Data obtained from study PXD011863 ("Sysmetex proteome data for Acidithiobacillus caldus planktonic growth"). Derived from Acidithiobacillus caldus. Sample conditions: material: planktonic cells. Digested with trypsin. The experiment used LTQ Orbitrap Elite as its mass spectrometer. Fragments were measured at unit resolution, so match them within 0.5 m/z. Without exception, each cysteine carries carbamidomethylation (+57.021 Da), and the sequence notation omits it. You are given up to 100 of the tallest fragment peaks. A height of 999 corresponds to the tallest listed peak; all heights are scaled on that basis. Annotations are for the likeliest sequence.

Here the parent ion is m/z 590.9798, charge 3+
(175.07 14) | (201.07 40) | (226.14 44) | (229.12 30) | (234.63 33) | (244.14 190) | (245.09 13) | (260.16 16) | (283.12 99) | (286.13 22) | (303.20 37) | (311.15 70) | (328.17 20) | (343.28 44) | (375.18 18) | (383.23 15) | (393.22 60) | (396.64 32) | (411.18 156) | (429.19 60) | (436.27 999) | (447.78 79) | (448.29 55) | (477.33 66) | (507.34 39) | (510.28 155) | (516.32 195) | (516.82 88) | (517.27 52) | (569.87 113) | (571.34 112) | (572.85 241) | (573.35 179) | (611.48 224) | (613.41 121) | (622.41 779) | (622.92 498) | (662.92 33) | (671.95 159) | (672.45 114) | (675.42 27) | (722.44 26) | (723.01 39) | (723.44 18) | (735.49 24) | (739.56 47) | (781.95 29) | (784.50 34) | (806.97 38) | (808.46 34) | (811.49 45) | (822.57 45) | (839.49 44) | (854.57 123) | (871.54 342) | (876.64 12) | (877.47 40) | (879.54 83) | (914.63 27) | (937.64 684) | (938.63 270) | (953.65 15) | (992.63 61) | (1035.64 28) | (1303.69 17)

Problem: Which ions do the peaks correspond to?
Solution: y3(2+) = 234.63 | y7(2+) = 447.78 | y8(2+) = 516.32 | y9(2+) = 572.85 | y10(2+) = 622.41 | y11(2+) = 671.95 | b3 = 328.17 | b4 = 429.19 | b8 = 877.47 | b12 = 1303.69 | y8-H2O(2+) = 507.34 | y10-H2O(2+) = 613.41 | y11-H2O(2+) = 662.92 | b3-NH3 = 311.15 | b4-H2O = 411.18 | b5-H2O = 510.28

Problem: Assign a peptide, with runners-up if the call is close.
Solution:
- [Gln->pyro-Glu]-QDTTVVIHPLTDHRR | 99%

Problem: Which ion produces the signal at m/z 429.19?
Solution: That peak, m/z 429.19, is b4: the first 4 residues (QDTT), charge 1+.

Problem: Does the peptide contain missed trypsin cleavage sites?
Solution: Missed sites: 1, after R14.

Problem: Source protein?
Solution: AAA family ATPase (BAE27_01560, A0A1E7YQZ5), residues 113 to 127 (shared; other genes: 1).

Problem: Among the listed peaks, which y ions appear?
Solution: y3, y7, y8, y9, y10 and y11.